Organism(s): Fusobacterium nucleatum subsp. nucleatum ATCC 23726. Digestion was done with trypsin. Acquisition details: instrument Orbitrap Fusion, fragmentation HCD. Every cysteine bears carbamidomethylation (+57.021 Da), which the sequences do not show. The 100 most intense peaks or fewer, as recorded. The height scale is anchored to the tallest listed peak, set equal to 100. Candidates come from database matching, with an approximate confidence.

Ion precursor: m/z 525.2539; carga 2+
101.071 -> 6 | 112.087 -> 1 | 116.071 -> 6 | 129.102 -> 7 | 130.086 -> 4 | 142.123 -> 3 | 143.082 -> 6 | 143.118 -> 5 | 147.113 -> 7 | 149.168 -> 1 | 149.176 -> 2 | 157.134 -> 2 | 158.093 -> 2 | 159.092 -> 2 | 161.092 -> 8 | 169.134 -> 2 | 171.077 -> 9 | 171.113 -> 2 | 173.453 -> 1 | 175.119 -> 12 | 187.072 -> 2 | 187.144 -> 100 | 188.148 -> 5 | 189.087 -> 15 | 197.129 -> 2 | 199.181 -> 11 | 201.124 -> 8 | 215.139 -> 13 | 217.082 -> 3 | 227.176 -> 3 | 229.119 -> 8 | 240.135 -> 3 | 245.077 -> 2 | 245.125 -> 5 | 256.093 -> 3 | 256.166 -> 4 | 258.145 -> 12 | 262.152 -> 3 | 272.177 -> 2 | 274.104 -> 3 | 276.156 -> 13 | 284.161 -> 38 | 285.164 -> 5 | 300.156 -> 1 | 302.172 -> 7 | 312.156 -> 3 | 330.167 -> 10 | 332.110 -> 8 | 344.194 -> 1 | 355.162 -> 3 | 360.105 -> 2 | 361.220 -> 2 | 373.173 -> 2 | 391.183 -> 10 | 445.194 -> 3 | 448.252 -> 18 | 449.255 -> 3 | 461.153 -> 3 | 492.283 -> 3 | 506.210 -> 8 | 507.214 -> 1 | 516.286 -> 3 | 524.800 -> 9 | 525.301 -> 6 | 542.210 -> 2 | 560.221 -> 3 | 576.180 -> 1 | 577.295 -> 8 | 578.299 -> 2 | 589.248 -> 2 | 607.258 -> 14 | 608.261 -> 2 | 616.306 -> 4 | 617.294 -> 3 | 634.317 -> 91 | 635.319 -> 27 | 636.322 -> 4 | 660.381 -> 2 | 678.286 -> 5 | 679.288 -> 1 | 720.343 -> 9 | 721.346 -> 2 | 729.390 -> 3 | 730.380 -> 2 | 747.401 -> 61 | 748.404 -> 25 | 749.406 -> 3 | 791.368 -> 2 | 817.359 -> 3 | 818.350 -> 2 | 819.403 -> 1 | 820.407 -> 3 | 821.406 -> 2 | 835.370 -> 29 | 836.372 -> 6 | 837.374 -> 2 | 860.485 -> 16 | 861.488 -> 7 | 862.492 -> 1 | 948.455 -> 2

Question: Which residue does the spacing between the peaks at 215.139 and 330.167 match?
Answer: Observed difference: 115.028. Matching residue: aspartate (D). Residue mass: 115.027.

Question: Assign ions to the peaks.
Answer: 129.102 y1-H2O; 130.086 y1-NH3; 147.113 y1; 187.144 a2; 188.148 a2 M+1; 197.129 b2-H2O; 215.139 b2; 258.145 y2-H2O; 276.156 y2; 302.172 a3; 312.156 b3-H2O; 330.167 b3; 332.110 internal TDD; 360.105 internal DDE; 373.173 y3-H2O; 391.183 y3; 445.194 internal DLTD; 461.153 internal TDDE; 506.210 y4; 507.214 y4 M+1; 589.248 y5-H2O; 607.258 y5; 608.261 y5 M+1; 720.343 y6; 721.346 y6 M+1; 817.359 y7-H2O; 818.350 y7-NH3; 835.370 y7; 836.372 y7 M+1; 837.374 y7 M+2; 948.455 y8

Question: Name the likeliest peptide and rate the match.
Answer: TLDLTDDEK (confidence 0.99)
Likely also present: STIIGESVSR/2 at m/z 524.78, with 175.119 y1; 189.087 b2; 262.152 y2; 361.220 y3; 448.252 y4; 577.295 y5; 634.317 y6; 747.401 y7; 860.485 y8